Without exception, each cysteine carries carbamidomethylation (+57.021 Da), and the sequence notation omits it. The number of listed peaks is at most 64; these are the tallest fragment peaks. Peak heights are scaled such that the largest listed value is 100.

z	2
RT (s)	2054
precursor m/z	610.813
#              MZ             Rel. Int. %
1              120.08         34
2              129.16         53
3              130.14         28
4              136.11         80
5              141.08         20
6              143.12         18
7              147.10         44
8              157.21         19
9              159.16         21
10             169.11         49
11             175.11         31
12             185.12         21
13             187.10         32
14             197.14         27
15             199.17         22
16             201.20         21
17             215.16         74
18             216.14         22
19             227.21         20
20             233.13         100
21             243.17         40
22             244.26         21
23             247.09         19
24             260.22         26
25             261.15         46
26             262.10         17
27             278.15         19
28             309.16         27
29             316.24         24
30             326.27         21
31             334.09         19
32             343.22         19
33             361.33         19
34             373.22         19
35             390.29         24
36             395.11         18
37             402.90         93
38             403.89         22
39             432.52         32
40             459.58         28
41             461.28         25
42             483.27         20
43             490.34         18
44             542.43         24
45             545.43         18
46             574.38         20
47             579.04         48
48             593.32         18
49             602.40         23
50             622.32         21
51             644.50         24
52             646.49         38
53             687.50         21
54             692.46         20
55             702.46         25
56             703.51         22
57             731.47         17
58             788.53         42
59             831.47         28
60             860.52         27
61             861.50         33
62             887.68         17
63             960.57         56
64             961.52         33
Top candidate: M(+15.99)LEENTNILK
Conf.: high
Modifications: oxidation on M1; Monoisotopic mass: 1219.6118 Da; Matched intensity: 26%; Bond coverage: 6 of 9; Precursor neutral mass: 1219.611 Da; Residues whose order the peaks leave open: M1-L2, N5-N7
Fragment annotation: y1 147.10, y2 260.22, y3 373.22, y6 702.46, y7 831.47, y8 960.57, b2 261.15, b3 390.29, y1-H2O 129.16, b2-H2O 243.17, a1 120.08, a2 233.13

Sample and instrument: The sample under study is from Homo sapiens. The sample: strain: HEK293T; material: cells; extract: GFP-Trap immunoprecipitation. The peptides come from proteins digested with trypsin. Instrument: Orbitrap Fusion (fragmentation by HCD). The fragment scans are low resolution (about ±0.5 m/z).